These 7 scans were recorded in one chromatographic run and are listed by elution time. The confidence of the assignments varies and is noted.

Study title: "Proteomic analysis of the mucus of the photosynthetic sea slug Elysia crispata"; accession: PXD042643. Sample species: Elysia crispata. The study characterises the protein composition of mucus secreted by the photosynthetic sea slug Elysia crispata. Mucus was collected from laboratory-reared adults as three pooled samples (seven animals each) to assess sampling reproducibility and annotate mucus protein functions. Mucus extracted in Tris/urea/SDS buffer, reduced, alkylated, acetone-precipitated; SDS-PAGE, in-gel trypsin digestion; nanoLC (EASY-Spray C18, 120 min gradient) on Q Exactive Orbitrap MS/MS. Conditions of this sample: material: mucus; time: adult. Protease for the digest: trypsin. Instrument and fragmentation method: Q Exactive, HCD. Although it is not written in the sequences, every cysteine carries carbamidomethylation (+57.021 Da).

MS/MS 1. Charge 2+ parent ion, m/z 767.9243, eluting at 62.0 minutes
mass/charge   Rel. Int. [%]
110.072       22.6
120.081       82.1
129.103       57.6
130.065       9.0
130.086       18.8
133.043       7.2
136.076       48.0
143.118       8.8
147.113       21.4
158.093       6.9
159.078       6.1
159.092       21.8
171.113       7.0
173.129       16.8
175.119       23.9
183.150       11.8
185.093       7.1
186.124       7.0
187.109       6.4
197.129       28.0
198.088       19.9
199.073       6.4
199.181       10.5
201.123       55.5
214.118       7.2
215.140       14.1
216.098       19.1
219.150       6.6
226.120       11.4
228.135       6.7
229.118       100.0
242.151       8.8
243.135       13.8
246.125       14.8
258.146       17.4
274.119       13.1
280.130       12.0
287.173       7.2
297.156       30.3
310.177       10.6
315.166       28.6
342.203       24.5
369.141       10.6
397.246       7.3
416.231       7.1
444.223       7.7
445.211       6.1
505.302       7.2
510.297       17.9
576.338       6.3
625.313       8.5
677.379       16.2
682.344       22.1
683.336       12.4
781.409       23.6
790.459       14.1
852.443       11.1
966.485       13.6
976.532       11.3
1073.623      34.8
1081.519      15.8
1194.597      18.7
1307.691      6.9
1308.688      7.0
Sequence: QSVFPSVITASLASK
Match confidence: 0.99
Modifications: none; Theoretical neutral mass: 1533.8403 Da; Mass error: -4.0 ppm; Matched intensity: 34%; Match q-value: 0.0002
Ions assigned:
m/z 120.081: F immonium
m/z 129.103: y1-H2O
m/z 1073.623: y11
m/z 297.156: b3-H2O
m/z 315.166: b3
m/z 147.113: y1
m/z 198.088: b2-H2O
m/z 216.098: b2
m/z 130.086: y1-NH3
m/z 677.379: y7
m/z 790.459: y8
m/z 444.223: b4-H2O
m/z 397.246: int PSVI
m/z 505.302: y5
m/z 287.173: a3
m/z 199.073: b2-NH3
m/z 576.338: y6
m/z 445.211: b4-NH3

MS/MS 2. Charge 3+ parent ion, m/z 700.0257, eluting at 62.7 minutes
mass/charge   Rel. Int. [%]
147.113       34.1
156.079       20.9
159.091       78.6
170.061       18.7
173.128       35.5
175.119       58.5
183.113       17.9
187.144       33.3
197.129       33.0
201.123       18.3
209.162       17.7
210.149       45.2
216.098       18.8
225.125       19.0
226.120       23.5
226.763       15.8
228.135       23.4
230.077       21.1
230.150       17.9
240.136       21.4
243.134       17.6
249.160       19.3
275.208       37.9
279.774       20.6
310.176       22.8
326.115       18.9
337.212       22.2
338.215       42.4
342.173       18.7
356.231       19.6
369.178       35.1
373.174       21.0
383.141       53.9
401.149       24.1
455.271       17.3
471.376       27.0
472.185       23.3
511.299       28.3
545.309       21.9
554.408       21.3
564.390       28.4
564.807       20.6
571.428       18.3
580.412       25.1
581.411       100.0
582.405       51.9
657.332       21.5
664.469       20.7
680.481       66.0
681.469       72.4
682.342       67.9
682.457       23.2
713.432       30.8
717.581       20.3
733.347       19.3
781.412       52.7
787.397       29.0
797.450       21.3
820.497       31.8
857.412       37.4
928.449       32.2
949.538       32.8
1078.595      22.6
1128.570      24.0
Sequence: LGGNLSDSYLEEGFLLDKK
Match confidence: 0.90
Modifications: none; Theoretical neutral mass: 2097.0630 Da; Mass error: -3.7 ppm; Matched intensity: 11%; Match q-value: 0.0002
Ions assigned:
m/z 275.208: y2
m/z 147.113: y1
m/z 949.538: y8
m/z 820.497: y7
m/z 228.135: b3
m/z 1078.595: y9
m/z 657.332: b7
m/z 342.173: b4

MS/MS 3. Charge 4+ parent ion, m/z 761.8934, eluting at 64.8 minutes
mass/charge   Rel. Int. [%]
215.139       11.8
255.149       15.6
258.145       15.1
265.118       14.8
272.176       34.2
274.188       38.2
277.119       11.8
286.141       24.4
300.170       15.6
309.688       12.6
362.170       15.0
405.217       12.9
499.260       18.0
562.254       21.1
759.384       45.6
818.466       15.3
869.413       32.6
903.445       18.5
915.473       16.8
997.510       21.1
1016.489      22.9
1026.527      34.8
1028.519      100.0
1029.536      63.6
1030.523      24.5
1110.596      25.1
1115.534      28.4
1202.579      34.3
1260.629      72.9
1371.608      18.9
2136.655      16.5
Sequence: HKLEPGTYAIIPSTFEPHYEGEFLIR
Match confidence: 0.60
Could also be: anything else 0.40
Ions assigned:
m/z 1260.629: y10
m/z 1026.527: y8
m/z 1110.596: b10
m/z 286.141: int PST
m/z 562.254: int PSTFE
m/z 997.510: b9
m/z 499.260: b9++

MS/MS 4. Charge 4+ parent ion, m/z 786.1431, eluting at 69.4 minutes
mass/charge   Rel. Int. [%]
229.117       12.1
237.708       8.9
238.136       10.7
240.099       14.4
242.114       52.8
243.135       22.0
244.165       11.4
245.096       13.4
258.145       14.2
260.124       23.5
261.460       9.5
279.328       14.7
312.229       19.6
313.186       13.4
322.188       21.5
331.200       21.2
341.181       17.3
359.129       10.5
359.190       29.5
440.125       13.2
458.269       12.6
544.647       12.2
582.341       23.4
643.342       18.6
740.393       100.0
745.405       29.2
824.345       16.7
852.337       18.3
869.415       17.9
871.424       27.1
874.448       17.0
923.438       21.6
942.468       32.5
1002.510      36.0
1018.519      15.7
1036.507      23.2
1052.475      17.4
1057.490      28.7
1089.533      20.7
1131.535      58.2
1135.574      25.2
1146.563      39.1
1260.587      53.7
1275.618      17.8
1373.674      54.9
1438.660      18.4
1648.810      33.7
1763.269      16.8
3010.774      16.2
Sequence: TTGVVLDAGDGVTHAVPIYEGFAMPHSIMR
Match confidence: 0.90
Modifications: none; Theoretical neutral mass: 3140.5423 Da; Mass error: +0.3 ppm; Matched intensity: 44%; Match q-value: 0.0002
Ions assigned:
m/z 740.393: y6
m/z 242.114: b3-H2O
m/z 1146.563: y10
m/z 1648.810: y14
m/z 942.468: y8
m/z 359.190: b4
m/z 871.424: y7
m/z 260.124: b3
m/z 331.200: a4
m/z 1089.533: y9
m/z 312.229: int VVL
m/z 643.342: y5
m/z 1438.660: y12
m/z 1275.618: y11
m/z 341.181: b4-H2O
m/z 874.448: y15++
m/z 258.145: int TGV
m/z 458.269: b5

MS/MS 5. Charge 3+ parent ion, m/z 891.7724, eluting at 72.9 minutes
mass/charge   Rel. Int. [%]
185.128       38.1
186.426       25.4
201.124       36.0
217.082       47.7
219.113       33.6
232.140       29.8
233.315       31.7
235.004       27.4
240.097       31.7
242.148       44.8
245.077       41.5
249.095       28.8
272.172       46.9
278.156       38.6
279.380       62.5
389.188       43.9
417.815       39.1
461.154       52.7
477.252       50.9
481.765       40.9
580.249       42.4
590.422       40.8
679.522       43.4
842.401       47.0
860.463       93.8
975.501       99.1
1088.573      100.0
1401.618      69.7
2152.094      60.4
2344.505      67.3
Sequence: TDDEVVQREEEAIALDGLNVAQMK
Match confidence: 0.90
Modifications: none; Theoretical neutral mass: 2672.2963 Da; Mass error: -0.4 ppm; Matched intensity: 46%; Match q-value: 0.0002
Ions assigned:
m/z 1088.573: y10
m/z 975.501: y9
m/z 860.463: y8
m/z 1401.618: b12
m/z 461.154: b4
m/z 477.252: y4
m/z 217.082: b2
m/z 389.188: y3-NH3
m/z 245.077: int DE
m/z 278.156: y2
m/z 185.128: int AI

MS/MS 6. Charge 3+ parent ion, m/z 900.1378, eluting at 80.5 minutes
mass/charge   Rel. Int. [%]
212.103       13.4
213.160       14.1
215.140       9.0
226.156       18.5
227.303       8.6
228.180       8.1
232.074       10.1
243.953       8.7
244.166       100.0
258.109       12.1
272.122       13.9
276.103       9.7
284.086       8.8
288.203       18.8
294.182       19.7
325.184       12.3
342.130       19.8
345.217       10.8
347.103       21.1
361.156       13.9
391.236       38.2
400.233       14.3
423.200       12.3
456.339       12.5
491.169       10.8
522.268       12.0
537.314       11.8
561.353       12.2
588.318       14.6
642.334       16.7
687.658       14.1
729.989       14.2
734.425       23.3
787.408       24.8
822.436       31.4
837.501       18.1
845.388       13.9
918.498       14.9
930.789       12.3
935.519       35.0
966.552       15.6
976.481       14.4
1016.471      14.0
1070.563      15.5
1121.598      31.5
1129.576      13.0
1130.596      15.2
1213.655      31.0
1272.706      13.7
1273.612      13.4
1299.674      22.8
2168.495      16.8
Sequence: LVDGVLHPPDGLWGNYQYLAVFPK
Match confidence: 0.90
Modifications: none; Theoretical neutral mass: 2697.3955 Da; Mass error: -1.5 ppm; Matched intensity: 30%; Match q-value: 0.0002
Ions assigned:
m/z 244.166: y2
m/z 391.236: y3
m/z 1213.655: b12
m/z 734.425: b7
m/z 1299.674: y11
m/z 226.156: y2-H2O
m/z 837.501: y7
m/z 213.160: b2
m/z 272.122: int VDG

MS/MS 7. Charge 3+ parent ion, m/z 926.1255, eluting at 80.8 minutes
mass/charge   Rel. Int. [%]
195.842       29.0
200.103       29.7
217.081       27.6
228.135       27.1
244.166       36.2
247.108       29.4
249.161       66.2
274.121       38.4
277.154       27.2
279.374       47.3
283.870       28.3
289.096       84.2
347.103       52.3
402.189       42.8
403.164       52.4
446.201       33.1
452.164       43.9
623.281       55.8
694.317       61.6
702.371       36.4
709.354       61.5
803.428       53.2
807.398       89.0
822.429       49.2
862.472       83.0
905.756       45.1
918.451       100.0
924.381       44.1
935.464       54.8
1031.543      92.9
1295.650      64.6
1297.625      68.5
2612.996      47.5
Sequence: DLHEQALQFSQALTYLDTAQQEVK
Match confidence: 0.90
Modifications: none; Theoretical neutral mass: 2775.3715 Da; Mass error: -6.1 ppm; Matched intensity: 40%; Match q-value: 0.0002
Ions assigned:
m/z 918.451: y8
m/z 1031.543: y9
m/z 807.398: b7
m/z 1297.625: b11
m/z 1295.650: y11
m/z 694.317: b6
m/z 623.281: b5
m/z 935.464: b8
m/z 803.428: y7
m/z 702.371: y6